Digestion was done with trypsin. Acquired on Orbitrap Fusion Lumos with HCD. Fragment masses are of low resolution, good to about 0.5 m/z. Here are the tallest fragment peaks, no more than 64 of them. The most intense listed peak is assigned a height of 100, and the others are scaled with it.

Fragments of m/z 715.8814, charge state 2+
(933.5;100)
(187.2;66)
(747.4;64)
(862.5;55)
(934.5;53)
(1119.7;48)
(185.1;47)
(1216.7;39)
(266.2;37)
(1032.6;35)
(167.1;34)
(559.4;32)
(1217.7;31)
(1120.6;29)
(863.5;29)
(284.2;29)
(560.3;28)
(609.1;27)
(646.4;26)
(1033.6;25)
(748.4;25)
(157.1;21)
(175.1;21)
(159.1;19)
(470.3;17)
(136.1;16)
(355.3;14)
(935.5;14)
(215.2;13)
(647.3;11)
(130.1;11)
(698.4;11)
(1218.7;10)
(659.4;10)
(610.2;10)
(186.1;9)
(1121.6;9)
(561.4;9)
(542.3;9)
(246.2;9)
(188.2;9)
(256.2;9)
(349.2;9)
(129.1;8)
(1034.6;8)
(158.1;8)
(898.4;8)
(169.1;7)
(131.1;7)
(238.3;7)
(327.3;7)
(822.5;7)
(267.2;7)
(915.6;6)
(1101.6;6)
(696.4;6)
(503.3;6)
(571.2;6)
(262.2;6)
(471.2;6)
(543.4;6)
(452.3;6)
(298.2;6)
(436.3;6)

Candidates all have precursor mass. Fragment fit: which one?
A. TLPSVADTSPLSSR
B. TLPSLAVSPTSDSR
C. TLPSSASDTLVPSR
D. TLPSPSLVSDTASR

It's A: TLPSVADTSPLSSR.

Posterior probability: 99%
Ions assigned: 157.1 y1-H2O, 175.1 y1, 187.2 a2, 215.2 b2, 262.2 y2, 284.2 a3, 349.2 y3, 470.3 a5, 542.3 y5-NH3, 559.4 y5, 609.1 y12^2, 646.4 y6, 647.3 y6+i, 747.4 y7, 748.4 y7+i, 862.5 y8, 863.5 y8+i, 915.6 y9-H2O, 933.5 y9, 934.5 y9+i, 1032.6 y10, 1033.6 y10+i, 1101.6 y11-H2O, 1119.7 y11, 1120.6 y11+i, 1216.7 y12, 1217.7 y12+i